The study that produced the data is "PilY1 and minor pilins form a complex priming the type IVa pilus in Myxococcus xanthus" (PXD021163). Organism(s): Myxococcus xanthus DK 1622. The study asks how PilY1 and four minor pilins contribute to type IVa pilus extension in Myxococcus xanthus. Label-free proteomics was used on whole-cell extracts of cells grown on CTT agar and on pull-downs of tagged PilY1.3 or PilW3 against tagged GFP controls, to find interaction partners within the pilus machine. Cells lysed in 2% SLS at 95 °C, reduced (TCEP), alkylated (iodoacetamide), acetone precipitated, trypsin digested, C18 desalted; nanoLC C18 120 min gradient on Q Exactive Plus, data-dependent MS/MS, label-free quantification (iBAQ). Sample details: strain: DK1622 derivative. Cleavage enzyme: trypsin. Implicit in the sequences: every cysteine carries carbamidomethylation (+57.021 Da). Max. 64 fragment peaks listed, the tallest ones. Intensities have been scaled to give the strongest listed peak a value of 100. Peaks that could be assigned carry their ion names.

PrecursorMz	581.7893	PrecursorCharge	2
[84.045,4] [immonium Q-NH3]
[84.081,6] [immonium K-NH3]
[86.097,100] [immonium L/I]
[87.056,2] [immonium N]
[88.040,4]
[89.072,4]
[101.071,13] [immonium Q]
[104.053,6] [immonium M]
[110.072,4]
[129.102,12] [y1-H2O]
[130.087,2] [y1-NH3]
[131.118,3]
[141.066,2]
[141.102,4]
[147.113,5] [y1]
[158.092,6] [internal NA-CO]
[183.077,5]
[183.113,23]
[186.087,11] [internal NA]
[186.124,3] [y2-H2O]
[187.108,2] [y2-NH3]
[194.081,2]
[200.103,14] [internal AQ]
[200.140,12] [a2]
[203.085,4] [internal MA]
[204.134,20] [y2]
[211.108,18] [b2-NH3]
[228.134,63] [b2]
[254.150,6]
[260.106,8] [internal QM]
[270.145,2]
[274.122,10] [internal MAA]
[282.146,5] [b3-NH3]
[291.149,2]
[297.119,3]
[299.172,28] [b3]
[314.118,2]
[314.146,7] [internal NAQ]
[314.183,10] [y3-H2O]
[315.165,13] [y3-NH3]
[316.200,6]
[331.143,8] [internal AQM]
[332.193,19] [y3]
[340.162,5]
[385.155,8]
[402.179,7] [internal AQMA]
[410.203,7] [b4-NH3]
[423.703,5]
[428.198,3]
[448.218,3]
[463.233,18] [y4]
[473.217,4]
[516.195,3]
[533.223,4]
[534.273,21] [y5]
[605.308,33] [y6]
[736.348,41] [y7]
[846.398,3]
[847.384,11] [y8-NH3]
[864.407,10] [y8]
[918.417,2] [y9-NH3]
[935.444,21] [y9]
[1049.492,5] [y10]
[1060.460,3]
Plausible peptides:
1) LNAQMAAMQGK, 0.99
Elemental formula: C47H83N15O15S2 | Calculated mass: 1161.5634 Da | Precursor mass error: +0.5 ppm | Protein's organism: Myxococcus xanthus